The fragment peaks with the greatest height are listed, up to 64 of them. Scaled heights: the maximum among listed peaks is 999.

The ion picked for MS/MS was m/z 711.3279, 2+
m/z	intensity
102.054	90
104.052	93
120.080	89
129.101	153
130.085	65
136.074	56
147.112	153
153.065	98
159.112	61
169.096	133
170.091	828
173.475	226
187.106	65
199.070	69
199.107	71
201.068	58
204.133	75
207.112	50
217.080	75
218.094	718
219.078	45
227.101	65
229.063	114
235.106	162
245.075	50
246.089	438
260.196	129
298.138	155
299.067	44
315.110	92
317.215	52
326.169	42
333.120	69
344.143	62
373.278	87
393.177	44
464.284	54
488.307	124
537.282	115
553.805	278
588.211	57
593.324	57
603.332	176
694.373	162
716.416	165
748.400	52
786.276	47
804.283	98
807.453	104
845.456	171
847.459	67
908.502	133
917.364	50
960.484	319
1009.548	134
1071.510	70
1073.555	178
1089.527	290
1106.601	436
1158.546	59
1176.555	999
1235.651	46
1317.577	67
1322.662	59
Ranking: {"NMSEDELDDILK": 0.99}
Mods: none; Calculated monoisotopic mass: 1420.6392 Da; Intensity explained: 52%; Bonds covered: 10 of 11; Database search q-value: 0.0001; Measured neutral mass: 1420.641 Da; Order taken from the database: N1-M2
Fragment annotation: imm(E) = 102.054 | imm(M) = 104.052 | y(1)-H2O = 129.101 | y(1)-NH3 = 130.085 | y(1) = 147.112 | internal-SE-H2O = 199.070 | internal-MS-H2O = 201.068 | internal-SE = 217.080 | a(2) = 218.094 | internal-MS = 219.078 | b(2)-NH3 = 229.063 | internal-ED = 245.075 | b(2) = 246.089 | y(2) = 260.196 | b(3)-H2O = 315.110 | b(3) = 333.120 | internal-LDD = 344.143 | y(3) = 373.278 | y(4) = 488.307 | y(5) = 603.332 | y(6) = 716.416 | y(7) = 845.456 | y(8) = 960.484 | y(9)-H2O = 1071.510 | y(9) = 1089.527 | y(10)-H2O = 1158.546 | y(10) = 1176.555
Likely also present: VSEPTTLTEFLGK, charge 2, m/z 711.38; its peaks: b(2) = 187.106 | y(2) = 204.133 | y(3) = 317.215 | y(4) = 464.284 | y(5) = 593.324 | y(6) = 694.373 | y(7) = 807.453 | y(8) = 908.502 | y(9) = 1009.548 | y(10) = 1106.601 | y(11) = 1235.651

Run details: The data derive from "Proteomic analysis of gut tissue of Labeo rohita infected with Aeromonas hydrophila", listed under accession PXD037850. Sampled organism(s): Labeo rohita. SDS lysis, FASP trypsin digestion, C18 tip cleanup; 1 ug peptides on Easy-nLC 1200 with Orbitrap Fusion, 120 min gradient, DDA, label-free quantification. Recorded for this sample: material: intestine tissue; treatment: vehicle (PBS injection); time: 48 hours post infection. The sample was digested using trypsin. Instrument = Orbitrap Fusion; fragmentation = HCD.